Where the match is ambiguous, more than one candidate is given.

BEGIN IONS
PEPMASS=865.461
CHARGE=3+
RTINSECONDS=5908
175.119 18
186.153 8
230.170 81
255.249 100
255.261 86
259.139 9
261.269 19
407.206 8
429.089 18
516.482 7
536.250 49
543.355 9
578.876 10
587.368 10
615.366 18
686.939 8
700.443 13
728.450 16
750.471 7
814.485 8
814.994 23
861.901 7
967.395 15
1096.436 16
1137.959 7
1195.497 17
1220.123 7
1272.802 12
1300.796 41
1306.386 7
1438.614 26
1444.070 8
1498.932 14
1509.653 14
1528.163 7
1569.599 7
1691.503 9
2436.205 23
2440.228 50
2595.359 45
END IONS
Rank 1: (+42.01)-SQK(+229.16)IK(+229.16)AGSVVEMQGDEMTR
Confidence: confident, 99%
Other possibilities: -
Formula: C103[13C]8H190N28[15N]2O36S2
Explained intensity: 47%
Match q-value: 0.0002
Residues the ladder does not order: S1-K3, G7-S8, M12-D15, M17-T18
Fragment matches:
175.119 y_1
407.206 y_3
536.250 y_4
967.395 y_8
1096.436 y_9
1195.497 y_10
1438.614 y_13
1509.653 y_14
615.366 b_3
728.450 b_4
543.355 b_5++
578.876 b_6++
1300.796 b_8
700.443 b_9++
1498.932 b_10
814.485 b_11++
259.139 y_2-NH3
587.368 a_3
1272.802 a_8
230.170 intact tag

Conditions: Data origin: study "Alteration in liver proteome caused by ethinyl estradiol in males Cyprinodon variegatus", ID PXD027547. The sample material stems from Cyprinodon variegatus. Conditions of this sample: run type: fraction series; material: liver; sex: male; TMT mix: 5 ethinyl estradiol 100 ng/L pools and 5 solvent control (DMSO) pools; time: 7 days exposure. The protease here was trypsin. Measured on LTQ Orbitrap Elite.